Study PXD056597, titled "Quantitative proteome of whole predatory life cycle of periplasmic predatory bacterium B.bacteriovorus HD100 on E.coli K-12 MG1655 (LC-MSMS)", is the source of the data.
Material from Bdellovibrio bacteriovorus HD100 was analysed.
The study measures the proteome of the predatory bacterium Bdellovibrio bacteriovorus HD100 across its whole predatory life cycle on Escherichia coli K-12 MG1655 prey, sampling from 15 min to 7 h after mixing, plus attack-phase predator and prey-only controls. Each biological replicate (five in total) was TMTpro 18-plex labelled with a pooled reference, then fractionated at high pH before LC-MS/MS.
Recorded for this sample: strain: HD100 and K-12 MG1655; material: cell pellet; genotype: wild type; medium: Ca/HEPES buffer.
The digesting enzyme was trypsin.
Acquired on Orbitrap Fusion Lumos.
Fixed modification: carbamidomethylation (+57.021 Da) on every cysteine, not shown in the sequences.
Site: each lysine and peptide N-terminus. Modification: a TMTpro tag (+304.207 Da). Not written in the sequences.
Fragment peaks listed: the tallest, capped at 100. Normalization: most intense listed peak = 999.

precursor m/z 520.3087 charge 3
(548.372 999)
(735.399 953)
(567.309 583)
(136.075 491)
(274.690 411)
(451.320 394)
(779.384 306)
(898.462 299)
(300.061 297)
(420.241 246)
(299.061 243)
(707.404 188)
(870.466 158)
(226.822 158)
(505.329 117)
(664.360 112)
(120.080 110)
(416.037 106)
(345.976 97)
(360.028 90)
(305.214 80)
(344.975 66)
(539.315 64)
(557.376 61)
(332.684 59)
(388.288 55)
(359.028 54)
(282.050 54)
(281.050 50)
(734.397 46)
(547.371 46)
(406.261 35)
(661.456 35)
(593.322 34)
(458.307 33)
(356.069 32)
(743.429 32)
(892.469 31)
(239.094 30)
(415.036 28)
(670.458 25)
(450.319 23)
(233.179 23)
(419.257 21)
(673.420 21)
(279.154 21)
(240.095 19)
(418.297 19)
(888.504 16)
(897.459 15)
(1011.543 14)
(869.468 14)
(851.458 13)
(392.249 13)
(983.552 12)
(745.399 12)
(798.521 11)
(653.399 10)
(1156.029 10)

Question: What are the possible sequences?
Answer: DFPAYLPK - almost certain, 99%

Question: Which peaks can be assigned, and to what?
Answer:
  548.372 y2+
  735.399 b4+
  567.309 b2+
  136.075 imm(Y)
  274.690 y2++
  451.320 y1+
  898.462 b5+
  420.241 b1+
  707.404 a4+
  870.466 a5+
  664.360 b3+
  120.080 imm(F)
  305.214 cleaved tag
  539.315 a2+
  661.456 y3+
  1011.543 b6+
  392.249 a1+
  983.552 a6+

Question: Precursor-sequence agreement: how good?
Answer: A theoretical m/z of 520.3090 puts the error at -0.6 ppm.

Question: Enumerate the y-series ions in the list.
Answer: y1, y2 and y3.